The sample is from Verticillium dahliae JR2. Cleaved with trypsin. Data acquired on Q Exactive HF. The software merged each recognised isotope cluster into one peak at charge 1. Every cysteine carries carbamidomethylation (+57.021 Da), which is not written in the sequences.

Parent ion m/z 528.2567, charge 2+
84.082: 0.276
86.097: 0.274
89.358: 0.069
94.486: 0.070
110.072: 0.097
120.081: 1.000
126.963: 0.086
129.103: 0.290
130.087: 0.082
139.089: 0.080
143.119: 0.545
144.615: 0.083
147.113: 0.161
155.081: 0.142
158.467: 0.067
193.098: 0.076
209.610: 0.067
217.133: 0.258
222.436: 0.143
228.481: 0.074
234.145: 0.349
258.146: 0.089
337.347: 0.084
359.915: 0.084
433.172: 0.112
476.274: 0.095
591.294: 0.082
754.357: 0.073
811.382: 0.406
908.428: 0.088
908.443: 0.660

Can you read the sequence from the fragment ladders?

Precursor at m/z 528.2567 and 2+, hence neutral mass 1054.499 Da.

y series read C-terminus first; origin at water plus a proton (19.018):
y1 147.113: +128.095 = K
y2 234.145: +87.032 = S
y4 476.274: +242.129 = a gap consistent with E + L/I, or K + N
y5 591.294: +115.020 = D
y6 754.357: +163.063 = Y
y7 811.382: +57.025 = G
y8 908.443: +97.061 = P
Final y -> MH+: 147.06 = F

Result: FPGYD{242.129}SK, incomplete where a mass is shown.

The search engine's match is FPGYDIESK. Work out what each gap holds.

- IE: calculated 242.127, observed 242.129
Calculated mass 1054.497 Da; observed 1054.499 Da.

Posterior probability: 99%
Ion assignments: 147.113 y1 | 234.145 y2 | 476.274 y4 | 591.294 y5 | 754.357 y6 | 811.382 y7 | 908.443 y8 | 129.103 y1-H2O | 130.087 y1-NH3 | 217.133 a2 | 155.081 internal-PG | 433.172 internal-PGYD | 84.082 immonium K-NH3 | 86.097 immonium L/I | 120.081 immonium F